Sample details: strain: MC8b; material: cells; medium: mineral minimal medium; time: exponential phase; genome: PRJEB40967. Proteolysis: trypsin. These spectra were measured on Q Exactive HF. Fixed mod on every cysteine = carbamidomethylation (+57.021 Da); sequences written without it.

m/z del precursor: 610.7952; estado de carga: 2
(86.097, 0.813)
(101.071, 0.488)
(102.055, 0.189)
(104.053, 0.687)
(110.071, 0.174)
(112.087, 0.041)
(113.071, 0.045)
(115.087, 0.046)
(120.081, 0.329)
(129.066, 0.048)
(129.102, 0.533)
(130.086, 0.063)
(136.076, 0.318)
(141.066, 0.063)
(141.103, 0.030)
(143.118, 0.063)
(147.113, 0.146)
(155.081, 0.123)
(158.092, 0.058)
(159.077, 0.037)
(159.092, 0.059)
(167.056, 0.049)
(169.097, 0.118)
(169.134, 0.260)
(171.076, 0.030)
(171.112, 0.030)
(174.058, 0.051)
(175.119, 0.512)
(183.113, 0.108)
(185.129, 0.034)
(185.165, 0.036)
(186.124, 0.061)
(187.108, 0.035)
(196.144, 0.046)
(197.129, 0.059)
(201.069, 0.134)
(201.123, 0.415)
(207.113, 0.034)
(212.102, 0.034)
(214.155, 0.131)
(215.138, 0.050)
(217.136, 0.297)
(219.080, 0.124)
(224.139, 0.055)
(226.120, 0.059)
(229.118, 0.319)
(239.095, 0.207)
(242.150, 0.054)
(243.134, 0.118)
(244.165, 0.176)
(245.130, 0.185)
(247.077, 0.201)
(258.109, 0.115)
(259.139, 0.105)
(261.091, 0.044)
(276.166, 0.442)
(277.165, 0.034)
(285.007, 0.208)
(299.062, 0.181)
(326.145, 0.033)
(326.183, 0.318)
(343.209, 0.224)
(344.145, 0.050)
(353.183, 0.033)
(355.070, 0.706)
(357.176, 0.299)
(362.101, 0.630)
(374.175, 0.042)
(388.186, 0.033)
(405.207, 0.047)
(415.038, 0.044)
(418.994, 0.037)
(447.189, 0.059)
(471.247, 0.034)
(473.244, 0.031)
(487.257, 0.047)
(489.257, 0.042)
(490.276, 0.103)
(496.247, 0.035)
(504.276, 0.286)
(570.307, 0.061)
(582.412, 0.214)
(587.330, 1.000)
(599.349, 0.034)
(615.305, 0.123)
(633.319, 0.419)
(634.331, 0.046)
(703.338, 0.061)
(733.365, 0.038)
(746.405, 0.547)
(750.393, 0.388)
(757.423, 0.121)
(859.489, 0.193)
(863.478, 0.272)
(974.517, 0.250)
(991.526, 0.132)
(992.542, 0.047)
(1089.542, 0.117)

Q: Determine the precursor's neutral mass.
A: It comes to 1219.576 Da, via (m/z − 1.00728) × 2.

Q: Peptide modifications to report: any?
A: Negative.

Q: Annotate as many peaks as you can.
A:
mz,ion
86.097,L/I immonium
102.055,E immonium
104.053,M immonium
112.087,R-NH3 immonium
158.092,y1-NH3
175.119,y1
219.080,a2
247.077,b2
259.139,y2-NH3
276.166,y2
344.145,internal DDL
362.101,b3
388.186,y3-NH3
405.207,y3
471.247,internal DLLE
504.276,y4
615.305,y5-H2O
633.319,y5
746.405,y6
859.489,y7
974.517,y8
1089.542,y9

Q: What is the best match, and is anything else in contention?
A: MDDLLEVETR
Certainty: 0.99
Likely interfering peptide: VEQLYPFPAR, charge 2, m/z 610.33; its peaks: b2 229.118, y3 343.209, b3 357.176, y4 490.276, y5 587.330, y6 750.393, y7 863.478